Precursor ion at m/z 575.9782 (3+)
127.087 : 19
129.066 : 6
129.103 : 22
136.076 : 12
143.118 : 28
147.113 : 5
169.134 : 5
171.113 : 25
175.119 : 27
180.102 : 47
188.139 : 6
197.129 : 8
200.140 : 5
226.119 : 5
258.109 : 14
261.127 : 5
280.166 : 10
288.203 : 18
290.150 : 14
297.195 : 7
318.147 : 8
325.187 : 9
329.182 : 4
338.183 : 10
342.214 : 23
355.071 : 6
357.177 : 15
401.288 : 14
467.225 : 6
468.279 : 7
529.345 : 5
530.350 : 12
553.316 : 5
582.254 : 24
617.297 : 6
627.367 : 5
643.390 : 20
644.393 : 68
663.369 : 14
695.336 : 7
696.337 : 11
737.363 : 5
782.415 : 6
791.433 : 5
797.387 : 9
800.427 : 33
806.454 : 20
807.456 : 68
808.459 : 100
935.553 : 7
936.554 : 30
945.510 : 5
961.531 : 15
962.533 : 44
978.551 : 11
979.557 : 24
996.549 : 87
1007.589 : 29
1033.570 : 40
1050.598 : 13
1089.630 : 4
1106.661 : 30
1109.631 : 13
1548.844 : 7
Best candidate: LM(ox)GAEVIPVHSGSATLK
Confidence in the match: 90%
Modifications: oxidation on M2; Chemical formula: C75H128N20O24S; Monoisotopic mass: 1724.9131 Da; Mass error: -0.2 ppm; Intensity explained: 20%; Bond coverage: 7 of 16; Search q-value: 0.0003; Neutral mass: 1724.913 Da
Marked peaks:
m/z 147.113: y1
m/z 663.369: y7
m/z 800.427: y8
m/z 996.549: y10
m/z 1109.631: y11
m/z 261.127: b2
m/z 318.147: b3
m/z 617.297: b6
m/z 129.103: y1-H2O
m/z 782.415: y8-H2O
m/z 1548.844: y16-CH4SO
m/z 197.129: b2-CH4SO
m/z 325.187: b4-CH4SO
m/z 290.150: a3

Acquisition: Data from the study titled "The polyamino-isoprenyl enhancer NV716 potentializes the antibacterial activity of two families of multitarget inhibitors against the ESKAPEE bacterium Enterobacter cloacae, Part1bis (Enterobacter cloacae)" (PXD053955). The sample was obtained from Enterobacter cloacae. Conditions of this sample: strain: ATCC 23355; material: cell lysate; extract: streptavidin enrichment of click-labelled proteins. Digestion of the proteins employed trypsin. The instrument in this experiment was Q Exactive Plus. Fragment peaks have been charge-reduced to 1+ wherever their charge could be determined.